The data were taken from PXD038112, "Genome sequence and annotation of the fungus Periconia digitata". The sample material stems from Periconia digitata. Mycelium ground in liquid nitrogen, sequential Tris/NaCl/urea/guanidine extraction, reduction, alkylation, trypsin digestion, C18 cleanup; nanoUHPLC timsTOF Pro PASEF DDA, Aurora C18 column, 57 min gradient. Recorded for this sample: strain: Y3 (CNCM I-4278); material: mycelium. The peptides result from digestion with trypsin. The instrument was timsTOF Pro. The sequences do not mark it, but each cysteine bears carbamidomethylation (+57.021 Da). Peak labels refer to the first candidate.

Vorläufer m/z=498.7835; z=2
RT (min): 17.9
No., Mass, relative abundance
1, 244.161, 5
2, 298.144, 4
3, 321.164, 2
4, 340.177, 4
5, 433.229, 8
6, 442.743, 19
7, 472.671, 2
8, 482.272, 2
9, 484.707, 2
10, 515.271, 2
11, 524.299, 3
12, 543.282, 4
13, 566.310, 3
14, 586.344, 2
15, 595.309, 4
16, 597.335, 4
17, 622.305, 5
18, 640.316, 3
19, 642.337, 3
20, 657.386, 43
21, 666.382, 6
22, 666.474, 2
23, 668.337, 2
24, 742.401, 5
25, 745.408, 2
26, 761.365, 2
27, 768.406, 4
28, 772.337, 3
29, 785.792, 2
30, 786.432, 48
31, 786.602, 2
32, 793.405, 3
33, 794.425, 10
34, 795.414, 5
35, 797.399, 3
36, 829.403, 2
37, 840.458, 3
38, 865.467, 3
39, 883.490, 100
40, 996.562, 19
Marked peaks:
* 244.161 = y2
* 340.177 = b3
* 524.299 = b5
* 586.344 = y5
* 657.386 = y6
* 768.406 = y7-H2O
* 786.432 = y7
* 865.467 = y8-H2O
* 883.490 = y8
* 996.562 = precursor
Best hit: LPEALQTPK [confident]
Formula: C45H77N11O14
Monoisotopic mass: 995.5651 Da
Backbone bonds with an ion: 6 of 8
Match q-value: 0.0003
From protein: Purine nucleoside phosphorylase (PDIGIT_LOCUS6299, A0A9W4XQ28)
Residues: 27-35